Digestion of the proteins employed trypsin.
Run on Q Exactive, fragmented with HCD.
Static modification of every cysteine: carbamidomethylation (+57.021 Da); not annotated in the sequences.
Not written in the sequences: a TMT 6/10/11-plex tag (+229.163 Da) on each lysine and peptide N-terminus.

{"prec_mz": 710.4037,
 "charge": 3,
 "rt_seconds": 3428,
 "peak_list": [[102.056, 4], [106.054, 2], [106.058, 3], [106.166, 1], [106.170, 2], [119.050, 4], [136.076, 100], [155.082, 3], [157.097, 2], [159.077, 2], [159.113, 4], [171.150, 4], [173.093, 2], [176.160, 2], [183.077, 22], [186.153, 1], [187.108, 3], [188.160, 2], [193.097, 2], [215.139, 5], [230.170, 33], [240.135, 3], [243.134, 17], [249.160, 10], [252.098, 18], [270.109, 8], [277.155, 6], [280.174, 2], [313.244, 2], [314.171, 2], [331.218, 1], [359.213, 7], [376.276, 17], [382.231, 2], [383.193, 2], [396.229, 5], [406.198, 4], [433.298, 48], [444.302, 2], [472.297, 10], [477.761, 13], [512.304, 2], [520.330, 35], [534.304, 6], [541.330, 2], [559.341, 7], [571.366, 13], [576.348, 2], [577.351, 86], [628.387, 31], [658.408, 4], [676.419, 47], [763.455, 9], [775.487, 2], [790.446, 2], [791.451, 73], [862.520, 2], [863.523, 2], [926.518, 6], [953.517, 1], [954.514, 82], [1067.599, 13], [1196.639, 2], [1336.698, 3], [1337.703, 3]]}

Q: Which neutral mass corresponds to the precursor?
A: The expression (m/z − 1.00728) × 3 evaluates to 2128.189 Da.

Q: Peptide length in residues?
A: A total of 16 residues.

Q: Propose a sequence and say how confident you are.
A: {"ELVGYYIEASVVGSGK": "near certain, 99%"}

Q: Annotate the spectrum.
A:
- 376.276: y1
- 433.298: y2
- 520.330: y3
- 577.351: y4
- 676.419: y5
- 775.487: y6
- 862.520: y7
- 359.213: b1
- 472.297: b2
- 571.366: b3
- 628.387: b4
- 791.451: b5
- 954.514: b6
- 1067.599: b7
- 1196.639: b8
- 559.341: y4-H2O
- 280.174: y4-H2O++
- 658.408: y5-H2O
- 1336.698: b10-H2O
- 331.218: a1
- 444.302: a2
- 763.455: a5
- 926.518: a6
- 157.097: VG internal
- 159.077: AS internal
- 159.113: SV-CO internal
- 187.108: SV internal
- 215.139: IE-CO internal
- 243.134: IE internal
- 249.160: YI-CO internal
- 277.155: YI internal
- 314.171: IEA internal
- 406.198: YIE internal
- 102.056: imm. E
- 136.076: imm. Y
- 230.170: cleaved tag
- 863.523: y7 isotope
- 1337.703: b10-H2O isotope

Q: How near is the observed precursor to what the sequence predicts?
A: The error is +3.3 ppm relative to the theoretical m/z of 710.4013.

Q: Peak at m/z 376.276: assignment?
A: m/z 376.276: y1, the last residue (K), charge 1+.